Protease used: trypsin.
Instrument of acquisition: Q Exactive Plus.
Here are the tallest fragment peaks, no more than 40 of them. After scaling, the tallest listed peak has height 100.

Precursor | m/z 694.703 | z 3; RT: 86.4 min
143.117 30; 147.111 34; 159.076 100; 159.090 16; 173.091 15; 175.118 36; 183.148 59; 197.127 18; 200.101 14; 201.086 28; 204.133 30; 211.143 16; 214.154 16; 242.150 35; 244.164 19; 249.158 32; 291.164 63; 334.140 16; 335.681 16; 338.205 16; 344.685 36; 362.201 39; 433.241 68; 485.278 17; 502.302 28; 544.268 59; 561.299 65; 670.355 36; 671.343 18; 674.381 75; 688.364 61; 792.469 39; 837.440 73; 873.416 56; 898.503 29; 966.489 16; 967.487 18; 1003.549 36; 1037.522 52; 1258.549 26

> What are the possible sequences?
QILFE[+57.0215]PLFAEYIQAASGK
Posterior probability: 90%

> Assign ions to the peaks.
y1 at 147.111 | int(AS) at 159.076 | y4-NH3^2+ at 173.091 | int(PL-CO) at 183.148 | int(QA) at 200.101 | int(AE) at 201.086 | y2 at 204.133 | int(PL) at 211.143 | a2 at 214.154 | b2 at 242.150 | y3 at 291.164 | int(FE[+57.0215]) at 334.140 | b3-NH3 at 338.205 | y4 at 362.201 | y5 at 433.241 | b4-NH3 at 485.278 | b4 at 502.302 | y6-NH3 at 544.268 | y6 at 561.299 | b5-H2O at 670.355 | b5-NH3 at 671.343 | y7 at 674.381 | b5 at 688.364 | y8 at 837.440 | b7 at 898.503 | y9 at 966.489 | y9 M+1 at 967.487 | y10 at 1037.522

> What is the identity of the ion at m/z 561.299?
At m/z 561.299 the ion is y6, which denotes the last 6 residues (QAASGK), charge 1+.

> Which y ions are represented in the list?
y1, y2, y3, y4, y5, y6, y7, y8, y9 and y10.

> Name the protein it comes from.
Photosystem I P700 chlorophyll a apoprotein A2 (psaB, A0T0M7), residues 451 to 468.

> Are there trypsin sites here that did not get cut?
Count: 0.